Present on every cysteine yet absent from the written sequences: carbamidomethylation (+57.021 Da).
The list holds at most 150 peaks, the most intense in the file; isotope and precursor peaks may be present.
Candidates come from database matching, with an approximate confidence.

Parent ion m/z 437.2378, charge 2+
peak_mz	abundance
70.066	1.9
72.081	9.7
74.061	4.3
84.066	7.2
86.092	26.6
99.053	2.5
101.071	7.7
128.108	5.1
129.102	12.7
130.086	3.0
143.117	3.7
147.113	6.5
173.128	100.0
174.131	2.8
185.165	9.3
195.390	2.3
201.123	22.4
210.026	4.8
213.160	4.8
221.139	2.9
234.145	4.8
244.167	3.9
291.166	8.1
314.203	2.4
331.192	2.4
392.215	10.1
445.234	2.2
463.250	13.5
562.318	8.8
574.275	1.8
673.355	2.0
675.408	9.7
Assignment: SLVQDSPK, secure
Modified residues: none; Error: +0.8 ppm; Bond coverage: 5 of 7; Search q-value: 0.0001; Protein match: Membrane protein, putative (SPD_0692, A0A0H2ZPE7); Position in protein: 146-153; Neutral mass: 872.461 Da
Assigned peaks:
* 70.066 = P immonium
* 72.081 = V immonium
* 101.071 = Q immonium
* 129.102 = y1-18
* 130.086 = y1-17
* 147.113 = y1
* 173.128 = a2
* 174.131 = a2 iso1
* 185.165 = int LV-28
* 201.123 = b2
* 213.160 = int LV
* 244.167 = y2
* 331.192 = y3
* 574.275 = y5
* 673.355 = y6

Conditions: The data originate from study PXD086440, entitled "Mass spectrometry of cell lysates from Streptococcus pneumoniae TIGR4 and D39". The study's record names Streptococcus pneumoniae TIGR4 and Streptococcus pneumoniae D39. Protease used: trypsin. Analysis was carried out on Q Exactive HF.